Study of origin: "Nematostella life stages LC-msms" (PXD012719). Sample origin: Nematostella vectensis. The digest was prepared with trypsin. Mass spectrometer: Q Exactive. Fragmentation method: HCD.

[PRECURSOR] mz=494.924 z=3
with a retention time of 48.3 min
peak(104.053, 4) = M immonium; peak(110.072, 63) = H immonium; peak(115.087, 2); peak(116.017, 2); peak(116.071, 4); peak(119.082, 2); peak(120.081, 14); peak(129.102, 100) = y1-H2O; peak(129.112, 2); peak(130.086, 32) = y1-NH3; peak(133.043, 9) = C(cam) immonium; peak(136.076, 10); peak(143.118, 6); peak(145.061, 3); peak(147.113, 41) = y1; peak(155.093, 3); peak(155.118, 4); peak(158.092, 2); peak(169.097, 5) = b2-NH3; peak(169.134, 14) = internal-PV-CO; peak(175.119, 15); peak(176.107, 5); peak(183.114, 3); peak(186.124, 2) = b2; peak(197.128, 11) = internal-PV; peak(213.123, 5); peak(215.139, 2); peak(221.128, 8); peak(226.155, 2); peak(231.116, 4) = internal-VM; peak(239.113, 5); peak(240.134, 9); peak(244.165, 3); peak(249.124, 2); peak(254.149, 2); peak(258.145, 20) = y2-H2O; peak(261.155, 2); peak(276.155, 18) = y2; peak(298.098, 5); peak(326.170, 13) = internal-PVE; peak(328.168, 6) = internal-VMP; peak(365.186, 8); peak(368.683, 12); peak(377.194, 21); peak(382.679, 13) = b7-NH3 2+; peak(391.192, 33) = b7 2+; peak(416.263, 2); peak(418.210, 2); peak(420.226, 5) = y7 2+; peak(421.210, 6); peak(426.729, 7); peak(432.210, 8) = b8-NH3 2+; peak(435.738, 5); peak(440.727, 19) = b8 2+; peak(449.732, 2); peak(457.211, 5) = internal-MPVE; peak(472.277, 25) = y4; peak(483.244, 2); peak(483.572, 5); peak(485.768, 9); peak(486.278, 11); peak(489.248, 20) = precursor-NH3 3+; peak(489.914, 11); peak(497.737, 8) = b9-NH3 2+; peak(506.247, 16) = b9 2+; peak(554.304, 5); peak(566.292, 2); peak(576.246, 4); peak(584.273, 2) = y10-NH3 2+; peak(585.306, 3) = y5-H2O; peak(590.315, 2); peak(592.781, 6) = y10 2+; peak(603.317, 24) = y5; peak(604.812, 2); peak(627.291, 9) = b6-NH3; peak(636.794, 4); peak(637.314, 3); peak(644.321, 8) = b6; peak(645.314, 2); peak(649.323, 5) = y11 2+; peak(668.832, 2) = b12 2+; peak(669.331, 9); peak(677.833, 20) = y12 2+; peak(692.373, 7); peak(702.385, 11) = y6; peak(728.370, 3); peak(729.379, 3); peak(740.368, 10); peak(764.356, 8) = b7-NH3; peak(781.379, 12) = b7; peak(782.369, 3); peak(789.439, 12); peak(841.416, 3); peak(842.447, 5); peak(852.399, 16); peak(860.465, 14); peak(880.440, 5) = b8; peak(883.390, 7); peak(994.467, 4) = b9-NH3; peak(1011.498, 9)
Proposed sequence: KGLC[Carbamidomethyl]ANHVMPVEK, 0.99
PTMs: carbamidomethylation on C4; Backbone bonds with an ion: 9 of 12; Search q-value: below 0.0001; Order not shown by the fragments: C4-N6, P10-V11